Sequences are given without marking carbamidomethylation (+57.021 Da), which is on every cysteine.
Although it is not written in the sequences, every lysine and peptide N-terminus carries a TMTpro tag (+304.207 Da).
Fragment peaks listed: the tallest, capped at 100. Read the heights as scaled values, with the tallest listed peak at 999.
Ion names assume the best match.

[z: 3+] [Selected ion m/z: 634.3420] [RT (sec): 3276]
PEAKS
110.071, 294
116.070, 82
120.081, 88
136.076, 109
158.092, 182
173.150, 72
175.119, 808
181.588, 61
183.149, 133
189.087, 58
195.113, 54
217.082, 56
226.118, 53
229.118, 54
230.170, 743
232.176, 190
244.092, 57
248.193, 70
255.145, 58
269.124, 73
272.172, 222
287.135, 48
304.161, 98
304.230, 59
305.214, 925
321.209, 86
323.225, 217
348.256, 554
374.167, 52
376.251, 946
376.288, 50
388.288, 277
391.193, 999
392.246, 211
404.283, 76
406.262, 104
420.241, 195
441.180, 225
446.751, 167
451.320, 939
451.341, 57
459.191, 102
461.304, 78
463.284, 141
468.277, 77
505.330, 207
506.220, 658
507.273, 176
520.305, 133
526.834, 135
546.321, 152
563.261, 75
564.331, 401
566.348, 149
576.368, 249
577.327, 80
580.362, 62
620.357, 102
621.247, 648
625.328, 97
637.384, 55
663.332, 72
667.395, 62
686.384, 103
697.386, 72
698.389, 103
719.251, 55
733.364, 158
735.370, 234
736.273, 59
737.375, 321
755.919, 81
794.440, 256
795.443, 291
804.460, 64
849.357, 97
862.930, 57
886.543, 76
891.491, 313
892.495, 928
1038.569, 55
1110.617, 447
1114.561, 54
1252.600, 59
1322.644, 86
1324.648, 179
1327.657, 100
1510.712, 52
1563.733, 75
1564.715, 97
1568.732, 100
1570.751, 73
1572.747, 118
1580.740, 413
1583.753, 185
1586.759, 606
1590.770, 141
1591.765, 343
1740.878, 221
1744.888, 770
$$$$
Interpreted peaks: 158.09 is y1-NH3, 175.12 is y1, 287.14 is y2-NH3, 304.16 is y2, 305.21 is tag ion, 374.17 is y3-NH3, 391.19 is y3, 392.25 is a1, 420.24 is b1, 506.22 is y4, 507.27 is b2, 526.83 is b4++, 620.36 is b3, 621.25 is y5, 719.25 is y6-NH3, 736.27 is y6, 755.92 is b8++, 849.36 is y7
Match: DSIKLDDDSER
Estimated probability: 99%
Error: +0.4 ppm
Share of listed intensity explained: 26%
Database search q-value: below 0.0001
Species: Mus musculus
Precursor neutral mass: 1900.004 Da
Residues the ladder does not order: none

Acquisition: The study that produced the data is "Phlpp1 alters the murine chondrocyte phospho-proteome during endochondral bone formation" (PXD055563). The sample was prepared from Mus musculus. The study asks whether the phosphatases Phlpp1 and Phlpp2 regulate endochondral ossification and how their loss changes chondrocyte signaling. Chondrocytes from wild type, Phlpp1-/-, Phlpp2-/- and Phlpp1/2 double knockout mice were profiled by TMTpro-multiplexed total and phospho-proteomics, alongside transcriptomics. Experimental condition: material: chondrocytes; extract: total protein (unenriched); fraction: 06. For digestion, trypsin was used. Instrument used: Orbitrap Fusion Lumos.